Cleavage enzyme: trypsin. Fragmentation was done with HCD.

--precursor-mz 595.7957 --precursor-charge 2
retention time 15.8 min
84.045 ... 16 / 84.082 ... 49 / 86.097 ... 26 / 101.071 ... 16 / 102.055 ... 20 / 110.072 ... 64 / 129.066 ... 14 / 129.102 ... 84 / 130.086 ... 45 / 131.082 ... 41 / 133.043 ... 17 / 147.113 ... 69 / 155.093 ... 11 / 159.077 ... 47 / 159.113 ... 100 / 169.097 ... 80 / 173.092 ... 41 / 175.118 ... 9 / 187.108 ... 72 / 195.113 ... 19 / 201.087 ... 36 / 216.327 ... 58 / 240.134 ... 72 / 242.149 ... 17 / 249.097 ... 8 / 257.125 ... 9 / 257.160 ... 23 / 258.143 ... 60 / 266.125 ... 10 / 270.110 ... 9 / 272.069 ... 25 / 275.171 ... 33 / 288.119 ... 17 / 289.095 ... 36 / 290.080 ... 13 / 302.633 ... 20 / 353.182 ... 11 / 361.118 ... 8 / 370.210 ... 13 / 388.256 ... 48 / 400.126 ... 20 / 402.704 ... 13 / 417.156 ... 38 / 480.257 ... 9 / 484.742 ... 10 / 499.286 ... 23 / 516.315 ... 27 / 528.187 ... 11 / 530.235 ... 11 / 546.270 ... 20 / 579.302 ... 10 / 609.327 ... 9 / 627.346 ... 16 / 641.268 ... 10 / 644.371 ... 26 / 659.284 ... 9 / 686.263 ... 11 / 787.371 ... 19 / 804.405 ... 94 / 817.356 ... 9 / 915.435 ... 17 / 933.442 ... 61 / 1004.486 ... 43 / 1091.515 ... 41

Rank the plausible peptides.
VSAEC(+57.02)QQLQK
Confidence: near certain

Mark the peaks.
159.113 a(2), 804.405 y(6), 129.102 y(1)-18, 169.097 b(2)-18, 240.134 b(3)-18, 187.108 b(2), 147.113 y(1), 933.442 y(7), 258.143 b(3), 84.082 immonium K-17, 388.256 y(3), 159.077 internal-SA, 130.086 y(1)-17, 1004.486 y(8), 131.082 internal-SA-28, 173.092 internal-AE-28, 1091.515 y(9), 417.156 internal-C(+57.02)QQ, 201.087 internal-AE, 289.095 internal-C(+57.02)Q, 275.171 y(2), 516.315 y(4), 644.371 y(5), 86.097 immonium L/I, 272.069 internal-EC(+57.02)-18, 499.286 y(4)-17, 257.160 y(2)-18, 102.055 immonium E, 787.371 y(6)-17, 242.149 internal-QL, 288.119 internal-SAE, 133.043 immonium C(cam), 915.435 y(7)-18, 101.071 immonium Q, 84.045 immonium E-18, 627.346 y(5)-17, 290.080 internal-EC(+57.02), 402.704 y(6)^2+, 370.210 internal-QQL, 270.110 internal-SAE-18, 257.125 internal-QQ, 361.118 internal-AEC(+57.02)

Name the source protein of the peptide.
Endoplasmic reticulum transmembrane protein (EmuJ_000353300, A0A068Y220), residues 214 to 223.

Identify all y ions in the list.
y1, y2, y3, y4, y5, y6, y7, y8 and y9.

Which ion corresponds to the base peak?
You are looking at a(2) at m/z 159.113, which corresponds to the first 2 residues (VS), charge 1+, minus CO.